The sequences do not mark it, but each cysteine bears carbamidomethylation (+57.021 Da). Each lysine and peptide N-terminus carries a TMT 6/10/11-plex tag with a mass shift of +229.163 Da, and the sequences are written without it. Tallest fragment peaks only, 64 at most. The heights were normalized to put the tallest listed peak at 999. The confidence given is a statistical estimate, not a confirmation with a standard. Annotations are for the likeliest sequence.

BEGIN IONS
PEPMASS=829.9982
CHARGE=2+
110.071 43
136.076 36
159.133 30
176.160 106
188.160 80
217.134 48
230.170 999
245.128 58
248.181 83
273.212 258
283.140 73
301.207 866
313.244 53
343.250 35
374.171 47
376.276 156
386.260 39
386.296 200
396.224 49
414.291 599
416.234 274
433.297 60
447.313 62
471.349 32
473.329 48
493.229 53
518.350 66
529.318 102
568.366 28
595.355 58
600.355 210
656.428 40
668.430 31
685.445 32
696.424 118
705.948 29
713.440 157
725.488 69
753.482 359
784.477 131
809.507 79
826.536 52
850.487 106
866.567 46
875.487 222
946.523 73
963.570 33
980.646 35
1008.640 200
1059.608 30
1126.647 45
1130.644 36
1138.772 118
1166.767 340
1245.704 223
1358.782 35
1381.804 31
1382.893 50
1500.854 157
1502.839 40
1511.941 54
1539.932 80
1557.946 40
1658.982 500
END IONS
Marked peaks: {"493.23": "y4", "850.49": "y5", "963.57": "y6", "1245.70": "y9", "1358.78": "y10", "301.21": "b1", "414.29": "b2", "568.37": "b4", "696.42": "b5", "809.51": "b6", "1166.77": "b7", "705.95": "b9²⁺", "1539.93": "b10", "1130.64": "y8-H2O", "273.21": "a1", "386.30": "a2", "668.43": "a5", "1138.77": "a7", "1511.94": "a10", "1658.98": "p", "283.14": "int(PGQ)", "374.17": "int(PFE)", "396.22": "int(LPGQ)", "656.43": "int(GQLK)", "753.48": "int(PGQLK)", "230.17": "whole tag"}
Possible identities:
- ALPGQLKPFET (0.99)
Mods: only the fixed ones; Monoisotopic mass: 1657.9809 Da; Matched intensity: 63%; Bond coverage: 8 of 10; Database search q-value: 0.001; Species: Homo sapiens; Measured neutral mass: 1657.982 Da; Cleavage: one end was not made by the enzyme; Order taken from the database: P3-G4, P8-F9

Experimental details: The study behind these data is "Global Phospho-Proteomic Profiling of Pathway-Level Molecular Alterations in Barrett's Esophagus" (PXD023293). Organism of origin: Homo sapiens. Sample details: material: esophageal biopsy; multiplexed: Barrett's esophagus, paired adjacent normal and non-Barrett's control biopsies. Enzyme: trypsin. Tandem mass spectra were obtained on Q Exactive HF-X. Note that fragments of known charge are reported as if singly charged.